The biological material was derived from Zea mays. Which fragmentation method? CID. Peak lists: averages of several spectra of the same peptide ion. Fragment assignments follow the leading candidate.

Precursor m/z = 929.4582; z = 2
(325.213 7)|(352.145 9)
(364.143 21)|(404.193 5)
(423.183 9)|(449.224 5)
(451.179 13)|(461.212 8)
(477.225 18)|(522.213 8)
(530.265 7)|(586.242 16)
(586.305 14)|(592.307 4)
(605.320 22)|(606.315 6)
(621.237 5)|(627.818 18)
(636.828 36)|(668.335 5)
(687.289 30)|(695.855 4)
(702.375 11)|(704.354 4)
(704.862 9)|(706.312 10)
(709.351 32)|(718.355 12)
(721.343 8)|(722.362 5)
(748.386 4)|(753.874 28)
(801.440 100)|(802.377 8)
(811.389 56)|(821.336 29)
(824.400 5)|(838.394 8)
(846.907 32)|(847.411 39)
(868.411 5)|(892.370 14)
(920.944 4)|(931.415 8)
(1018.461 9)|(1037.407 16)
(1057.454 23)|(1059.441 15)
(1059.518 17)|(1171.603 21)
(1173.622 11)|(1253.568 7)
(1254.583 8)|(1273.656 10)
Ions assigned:
m/z 352.145: y3+ +DAF
m/z 423.183: y4+ +A
m/z 586.242: y5+ +Y
m/z 687.289: y6+ +T
m/z 1057.454: y9+ +PC(cam)I
m/z 1253.568: y11+ +PV
m/z 364.143: b3+ +YAE
m/z 477.225: b4+ +L
m/z 605.320: b5+ +K
m/z 702.375: b6+ +P
m/z 801.440: b7+ +V
m/z 1171.603: b10+ +PC(cam)I
m/z 586.305: b10++
m/z 636.828: b11++ +T
m/z 718.355: b12++ +Y
m/z 753.874: b13++ +A
m/z 811.389: b14++ +D
m/z 846.907: b15++ +A
m/z 627.818: b11-H2O++
m/z 709.351: b12-H2O++
m/z 802.377: b14-H2O++
m/z 838.394: b15-NH3++
m/z 325.213: internal-KPV
m/z 451.179: internal-TYAD
m/z 668.335: internal-PVPC(cam)IT
m/z 706.312: internal-PC(cam)ITYA
m/z 606.315: b5+ 13C
m/z 847.411: b15++ 13C
m/z 1254.583: y11+ 13C
Suggested sequence: YAELKPVPC(cam)ITYADAF
P(correct): 99%
Alternative assignments: none
Modified residues: carbamidomethylation on C9
Bonds covered: 11 of 15
Residues whose order the peaks leave open: Y1-E3, P8-I10